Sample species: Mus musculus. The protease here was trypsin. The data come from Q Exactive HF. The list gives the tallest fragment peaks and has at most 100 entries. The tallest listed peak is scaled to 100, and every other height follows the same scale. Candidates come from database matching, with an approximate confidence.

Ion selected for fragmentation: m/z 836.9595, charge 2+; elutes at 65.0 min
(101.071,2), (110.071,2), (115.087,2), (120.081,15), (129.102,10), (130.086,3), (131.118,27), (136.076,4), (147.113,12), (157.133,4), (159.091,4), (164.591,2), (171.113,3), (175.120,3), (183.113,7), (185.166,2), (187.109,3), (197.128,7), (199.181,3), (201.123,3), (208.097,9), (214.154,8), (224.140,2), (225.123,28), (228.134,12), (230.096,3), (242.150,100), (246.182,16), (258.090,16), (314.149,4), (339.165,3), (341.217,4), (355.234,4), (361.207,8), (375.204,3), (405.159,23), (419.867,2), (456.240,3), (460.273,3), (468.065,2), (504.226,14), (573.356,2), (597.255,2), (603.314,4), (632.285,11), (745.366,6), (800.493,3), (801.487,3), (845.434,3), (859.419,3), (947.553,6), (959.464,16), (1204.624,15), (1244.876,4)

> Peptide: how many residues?
The peptide has 14 residues.

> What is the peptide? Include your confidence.
LQINPC(cam)FVQLVDVK [near certain, 99%]

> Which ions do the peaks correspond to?
Q immonium = 101.071, F immonium = 120.081, y1-18 = 129.102, y1-17 = 130.086, y1 = 147.113, a2 = 214.154, b2-18 = 224.140, b2-17 = 225.123, internal IN = 228.134, internal PC(cam)-28 = 230.096, b2 = 242.150, y2 = 246.182, internal PC(cam) = 258.090, internal VQL = 341.217, b3 = 355.234, y3 = 361.207, internal FVQ = 375.204, internal PC(cam)F = 405.159, y4 = 460.273, internal PC(cam)FV = 504.226, y5 = 573.356, internal PC(cam)FVQ = 632.285, internal PC(cam)FVQL = 745.366, y7 = 800.493, y8 = 947.553, y10 = 1204.624

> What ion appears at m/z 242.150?
The peak at m/z 242.150 is b2: the first 2 residues (LQ), charge 1+.